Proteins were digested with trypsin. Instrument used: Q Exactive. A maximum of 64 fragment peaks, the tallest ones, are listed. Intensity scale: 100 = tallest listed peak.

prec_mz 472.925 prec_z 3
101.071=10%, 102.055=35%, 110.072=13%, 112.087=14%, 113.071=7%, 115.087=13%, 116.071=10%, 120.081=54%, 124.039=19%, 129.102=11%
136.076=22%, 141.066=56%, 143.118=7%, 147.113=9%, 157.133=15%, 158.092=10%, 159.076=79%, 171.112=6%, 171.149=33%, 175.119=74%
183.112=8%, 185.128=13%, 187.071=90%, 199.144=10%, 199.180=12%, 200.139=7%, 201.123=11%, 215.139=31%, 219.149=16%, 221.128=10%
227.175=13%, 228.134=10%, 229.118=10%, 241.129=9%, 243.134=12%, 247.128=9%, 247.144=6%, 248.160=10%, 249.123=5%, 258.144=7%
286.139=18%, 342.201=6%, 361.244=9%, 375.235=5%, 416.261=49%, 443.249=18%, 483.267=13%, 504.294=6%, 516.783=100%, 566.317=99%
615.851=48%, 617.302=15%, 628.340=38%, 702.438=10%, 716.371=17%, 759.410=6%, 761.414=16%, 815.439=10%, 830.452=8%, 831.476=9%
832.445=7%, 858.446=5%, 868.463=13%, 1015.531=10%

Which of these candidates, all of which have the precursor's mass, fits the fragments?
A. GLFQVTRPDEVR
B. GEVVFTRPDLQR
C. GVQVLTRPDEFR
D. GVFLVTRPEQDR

The answer is B. Tally of matched b and y ions: 2 for A, 9 for B, 1 for C and 1 for D.

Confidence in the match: 0.99
Peak assignments:
| m/z | ion |
|---|---|
| 101.071 | imm. Q |
| 102.055 | imm. E |
| 112.087 | imm. R-NH3 |
| 120.081 | imm. F |
| 158.092 | y1-NH3+ |
| 159.076 | a2+ |
| 171.149 | VV-CO internal |
| 175.119 | y1+ |
| 187.071 | b2+ |
| 199.144 | VV internal |
| 201.123 | EV-CO internal |
| 219.149 | VF-CO internal |
| 221.128 | FT-CO internal |
| 229.118 | EV internal |
| 247.144 | VF internal |
| 249.123 | FT internal |
| 258.144 | a3+ |
| 286.139 | b3+ |
| 416.261 | y3+ |
| 443.249 | y7++ |
| 504.294 | VFTR internal |
| 516.783 | y8++ |
| 566.317 | y9++ |
| 615.851 | y10++ |
| 628.340 | y5+ |
| 868.463 | b8-H2O+ |
| 1015.531 | y8-NH3+ |